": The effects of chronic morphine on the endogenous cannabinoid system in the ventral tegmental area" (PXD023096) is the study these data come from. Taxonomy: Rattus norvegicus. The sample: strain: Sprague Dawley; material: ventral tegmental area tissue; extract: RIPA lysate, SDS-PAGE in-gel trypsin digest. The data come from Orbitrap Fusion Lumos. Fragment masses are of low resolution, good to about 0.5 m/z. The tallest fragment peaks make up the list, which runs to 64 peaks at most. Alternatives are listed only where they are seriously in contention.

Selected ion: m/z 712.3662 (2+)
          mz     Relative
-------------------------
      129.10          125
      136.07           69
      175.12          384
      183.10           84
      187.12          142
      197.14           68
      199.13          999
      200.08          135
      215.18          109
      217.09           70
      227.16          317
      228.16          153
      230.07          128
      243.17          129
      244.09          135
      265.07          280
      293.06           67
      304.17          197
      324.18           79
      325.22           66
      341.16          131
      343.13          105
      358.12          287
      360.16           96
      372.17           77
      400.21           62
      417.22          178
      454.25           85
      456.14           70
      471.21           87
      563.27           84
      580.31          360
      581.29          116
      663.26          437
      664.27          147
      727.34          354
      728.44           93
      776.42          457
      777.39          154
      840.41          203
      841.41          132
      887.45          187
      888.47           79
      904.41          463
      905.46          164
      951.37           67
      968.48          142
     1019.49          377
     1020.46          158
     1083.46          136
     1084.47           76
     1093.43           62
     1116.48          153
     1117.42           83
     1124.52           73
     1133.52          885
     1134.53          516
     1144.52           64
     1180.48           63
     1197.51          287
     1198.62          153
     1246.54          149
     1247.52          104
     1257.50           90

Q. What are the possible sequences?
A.
#1 ILNDQLM(ox)YLER, 99%

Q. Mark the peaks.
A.
199.13	a2+
175.12	y1+
580.31	y4+
727.34	y5+
227.16	b2+
1197.51	y9+
840.41	y6+
304.17	y2+
417.22	y3+
1198.62	y9+ 13C
968.48	y7+
1083.46	y8+
841.41	y6+ 13C
341.16	b3+
581.29	y4+ 13C
728.44	y5+ 13C
563.27	y4-NH3+
324.18	b3-NH3+
1084.47	y8+ 13C
456.14	b4+
136.07	imm Y
951.37	y7-NH3+
1180.48	y9-NH3+
400.21	y3-NH3+